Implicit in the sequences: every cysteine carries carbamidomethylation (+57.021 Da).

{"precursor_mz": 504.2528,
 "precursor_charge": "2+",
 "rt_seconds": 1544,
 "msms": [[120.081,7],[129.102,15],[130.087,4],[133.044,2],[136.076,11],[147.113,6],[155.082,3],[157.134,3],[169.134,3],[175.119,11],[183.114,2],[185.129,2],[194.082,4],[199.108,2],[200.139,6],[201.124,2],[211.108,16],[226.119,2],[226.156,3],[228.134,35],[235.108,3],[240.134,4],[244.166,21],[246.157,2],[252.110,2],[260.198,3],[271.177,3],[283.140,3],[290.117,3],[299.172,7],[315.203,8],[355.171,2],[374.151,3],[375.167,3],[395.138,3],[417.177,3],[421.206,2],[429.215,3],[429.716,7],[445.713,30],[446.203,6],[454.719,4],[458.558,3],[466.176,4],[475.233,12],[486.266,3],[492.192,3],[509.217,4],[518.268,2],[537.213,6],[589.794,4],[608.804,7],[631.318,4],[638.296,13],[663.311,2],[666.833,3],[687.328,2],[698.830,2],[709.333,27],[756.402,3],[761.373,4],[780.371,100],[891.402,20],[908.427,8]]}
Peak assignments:
147.113	y(1)
244.166	y(2)
315.203	y(3)
475.233	y(4)
638.296	y(5)
709.333	y(6)
355.171	y(6)^2
780.371	y(7)
908.427	y(8)
454.719	y(8)^2
228.134	b(2)
299.172	b(3)
129.102	y(1)-H2O
130.087	y(1)-NH3
226.156	y(2)-H2O
891.402	y(8)-NH3
446.203	y(8)-NH3^2
211.108	b(2)-NH3
200.139	a(2)
271.177	a(3)
235.108	internal AY
395.138	internal AYC
466.176	internal AAYC
492.192	internal YCAP
133.044	Imm-C(cam)
136.076	Imm-Y
Potential peptides: {"VQAAYCAPK": 0.99}
Modifications: only the fixed ones
Chemical formula: C44H70N12O13S
Calculated monoisotopic mass: 1006.4906 Da
Share of listed intensity explained: 68%
Backbone bonds with an ion: 8 of 8
Residues the ladder does not order: none

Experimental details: Sample source (organism): Homo sapiens. Recorded for this sample: clinical group: histologically normal; time: fetal; material: liver; extract: basic reversed-phase peptide fractionation; method: basic reversed-phase fractionation, LTQ Orbitrap Elite; fraction: 10. Spectra were acquired by HCD fragmentation.